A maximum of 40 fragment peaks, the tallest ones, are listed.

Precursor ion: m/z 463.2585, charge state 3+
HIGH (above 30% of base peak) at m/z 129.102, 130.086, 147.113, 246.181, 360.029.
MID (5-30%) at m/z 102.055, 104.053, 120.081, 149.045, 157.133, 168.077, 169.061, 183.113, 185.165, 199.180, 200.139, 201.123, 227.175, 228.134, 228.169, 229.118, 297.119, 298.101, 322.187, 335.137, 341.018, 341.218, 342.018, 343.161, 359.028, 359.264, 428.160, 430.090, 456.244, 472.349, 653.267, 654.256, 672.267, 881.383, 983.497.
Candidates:
  QGEMKDLNLIVK 90%
Modifications: none; Precursor error: -0.3 ppm; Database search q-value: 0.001; Protein match: Translation initiation factor IF-2 (infB, A0A0B6AWK9); Location: 418-429; Precursor neutral mass: 1386.754 Da; Residues the ladder does not order: Q1-N8
Fragment ions:
  147.113 y1
  246.181 y2
  359.264 y3
  472.349 y4
  129.102 y1-H2O
  130.086 y1-NH3
  228.169 y4-NH3^2+
  168.077 b2-H2O
  169.061 b2-NH3
  297.119 b3-H2O
  298.101 b3-NH3
  428.160 b4-H2O
  672.267 b6-NH3
  341.218 internal LNL
  343.161 internal DLN
  456.244 internal DLNL
  102.055 imm E
  104.053 imm M

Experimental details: Sample species: Priestia megaterium NBRC 15308 = ATCC 14581. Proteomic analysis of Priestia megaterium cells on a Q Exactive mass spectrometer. Recorded for this sample: strain: NBRC 15308 (ATCC 14581). Peptides were produced with trypsin as the protease. Instrument for these spectra: Q Exactive.